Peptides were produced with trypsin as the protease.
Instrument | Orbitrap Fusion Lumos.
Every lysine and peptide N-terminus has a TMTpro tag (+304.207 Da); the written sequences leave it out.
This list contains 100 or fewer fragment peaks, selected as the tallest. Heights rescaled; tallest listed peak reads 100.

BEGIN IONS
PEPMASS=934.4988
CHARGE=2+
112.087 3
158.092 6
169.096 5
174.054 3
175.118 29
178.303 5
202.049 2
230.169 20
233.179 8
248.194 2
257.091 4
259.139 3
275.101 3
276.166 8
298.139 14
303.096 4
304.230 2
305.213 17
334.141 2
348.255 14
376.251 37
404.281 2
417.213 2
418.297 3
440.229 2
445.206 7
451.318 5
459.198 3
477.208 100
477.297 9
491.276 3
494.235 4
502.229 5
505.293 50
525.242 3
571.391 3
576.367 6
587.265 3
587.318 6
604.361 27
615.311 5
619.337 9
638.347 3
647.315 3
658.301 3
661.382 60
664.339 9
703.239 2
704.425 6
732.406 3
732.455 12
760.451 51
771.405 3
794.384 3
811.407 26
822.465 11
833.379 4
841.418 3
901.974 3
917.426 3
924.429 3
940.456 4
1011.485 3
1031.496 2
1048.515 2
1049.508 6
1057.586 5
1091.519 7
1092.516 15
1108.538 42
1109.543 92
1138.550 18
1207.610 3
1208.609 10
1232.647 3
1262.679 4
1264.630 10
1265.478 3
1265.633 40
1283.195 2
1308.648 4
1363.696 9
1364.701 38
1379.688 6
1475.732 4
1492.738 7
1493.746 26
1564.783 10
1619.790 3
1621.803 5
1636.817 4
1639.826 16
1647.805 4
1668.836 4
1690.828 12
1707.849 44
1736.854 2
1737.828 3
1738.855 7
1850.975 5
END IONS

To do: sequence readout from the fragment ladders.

The uncharged mass of the precursor at m/z 934.4988 (2+) is 1866.983 Da.

The y-ion series, read from the C-terminus, with a start of 19.018 (water plus a proton):
y1 175.118: +156.100 = R
y2 276.166: +101.048 = T
y ion 494.235: +218.069 = a gap that may be A + M(+15.99), or M + S (this step gives no order)
y ion 664.339: +170.104 = a gap that may be A + V, or G + L/I (this step gives no order)
y ion 811.407: +147.068 = F
y ion 940.456: +129.049 = E
y ion 1011.485: +71.029 = A
y ion 1108.538: +97.053 = P
y ion 1207.610: +99.072 = V
y ion 1264.630: +57.020 = G
y ion 1363.696: +99.066 = V
y ion 1492.738: +129.042 = E
Going from the last y ion to the whole peptide (MH+): 375.25 = A with the terminal +304.21

b ladder as read from the N-terminus, with a proton (1.007) as the base:
b1 376.251: +375.244 = A with the terminal +304.21
b2 505.293: +129.042 = E
b3 604.361: +99.068 = V
b4 661.382: +57.021 = G
b5 760.451: +99.069 = V
b ion 1057.586: +297.135 = an unassigned stretch

These steps get as far as AEVGVPAEF<gap 170.104><gap 218.069>TR, leaving the gaps open.

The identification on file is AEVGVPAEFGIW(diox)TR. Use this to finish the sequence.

170.104 = GI (calculated 170.106)
218.069 = W(diox) (calculated 218.069)
Calculated mass 1866.980 Da; observed 1866.983 Da.

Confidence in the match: 90%
Explained peaks: 112.087 is imm. R-NH3, 158.092 is y1-NH3, 169.096 is int PA, 175.118 is y1, 259.139 is y2-NH3, 276.166 is y2, 298.139 is int PAE, 305.213 is whole tag, 334.141 is int EFG, 348.255 is a1, 376.251 is b1, 445.206 is int PAEF, 477.208 is y3-NH3, 477.297 is a2, 494.235 is y3, 502.229 is int PAEFG, 505.293 is b2, 576.367 is a3, 604.361 is b3, 615.311 is int PAEFGI, 647.315 is y5-NH3, 661.382 is b4, 664.339 is y5, 732.455 is a5, 760.451 is b5, 794.384 is y6-NH3, 811.407 is y6, 940.456 is y7, 1011.485 is y8, 1057.586 is b8, 1091.519 is y9-NH3, 1108.538 is y9, 1207.610 is y10, 1264.630 is y11, 1363.696 is y12, 1492.738 is y13